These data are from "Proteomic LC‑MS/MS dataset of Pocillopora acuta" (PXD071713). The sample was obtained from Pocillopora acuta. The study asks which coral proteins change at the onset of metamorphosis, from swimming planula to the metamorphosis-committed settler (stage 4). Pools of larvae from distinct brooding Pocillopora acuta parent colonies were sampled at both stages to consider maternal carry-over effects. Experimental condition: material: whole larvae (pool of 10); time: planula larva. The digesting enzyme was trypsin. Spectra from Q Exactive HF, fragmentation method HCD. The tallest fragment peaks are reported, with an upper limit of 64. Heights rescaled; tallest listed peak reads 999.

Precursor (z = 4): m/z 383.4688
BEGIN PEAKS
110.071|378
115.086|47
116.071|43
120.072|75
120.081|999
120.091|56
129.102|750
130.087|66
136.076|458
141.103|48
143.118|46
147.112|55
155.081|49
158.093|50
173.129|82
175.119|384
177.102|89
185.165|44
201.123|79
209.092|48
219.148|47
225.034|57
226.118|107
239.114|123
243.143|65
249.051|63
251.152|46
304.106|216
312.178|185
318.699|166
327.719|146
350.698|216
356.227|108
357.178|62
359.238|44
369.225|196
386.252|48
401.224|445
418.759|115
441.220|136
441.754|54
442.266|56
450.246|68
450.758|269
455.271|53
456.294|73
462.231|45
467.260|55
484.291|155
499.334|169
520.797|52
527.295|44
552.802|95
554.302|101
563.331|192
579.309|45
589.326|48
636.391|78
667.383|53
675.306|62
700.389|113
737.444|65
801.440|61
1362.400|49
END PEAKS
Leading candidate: NKIAGFVTHLM[+15.9949]KR
P(correct): 0.99
Molecular formula: C68H115N21O17S
Calculated monoisotopic mass: 1529.8501 Da
Matched intensity: 60%
Backbone bonds with an ion: 10 of 12
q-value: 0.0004
Neutral mass: 1529.846 Da
Order taken from the database: N1-K2, M11-K12
Assigned peaks:
BEGIN PEAKS
110.071|378 H immonium
115.086|47 unassigned
116.071|43 unassigned
120.072|75 unassigned
120.081|999 F immonium
120.091|56 unassigned
129.102|750 unassigned
130.087|66 unassigned
136.076|458 unassigned
141.103|48 unassigned
143.118|46 unassigned
147.112|55 unassigned
155.081|49 unassigned
158.093|50 y1-NH3
173.129|82 int(VT-CO)
175.119|384 y1
177.102|89 unassigned
185.165|44 unassigned
201.123|79 int(VT)
209.092|48 unassigned
219.148|47 unassigned
225.034|57 unassigned
226.118|107 b2-NH3
239.114|123 int(TH)
243.143|65 b2
249.051|63 unassigned
251.152|46 int(HL)
304.106|216 unassigned
312.178|185 unassigned
318.699|166 y5-CH4SO²⁺
327.719|146 unassigned
350.698|216 y5²⁺
356.227|108 b3
357.178|62 unassigned
359.238|44 unassigned
369.225|196 y6-CH4SO²⁺
386.252|48 y3-CH4SO
401.224|445 y6²⁺
418.759|115 y7-CH4SO²⁺
441.220|136 unassigned
441.754|54 y7-H2O²⁺
442.266|56 unassigned
450.246|68 y3
450.758|269 y7²⁺
455.271|53 unassigned
456.294|73 a5
462.231|45 unassigned
467.260|55 b5-NH3
484.291|155 b5
499.334|169 y4-CH4SO
520.797|52 unassigned
527.295|44 unassigned
552.802|95 y9²⁺
554.302|101 unassigned
563.331|192 y4
579.309|45 y10-H2O²⁺
589.326|48 unassigned
636.391|78 y5-CH4SO
667.383|53 unassigned
675.306|62 unassigned
700.389|113 y5
737.444|65 y6-CH4SO
801.440|61 y6
1362.400|49 unassigned
END PEAKS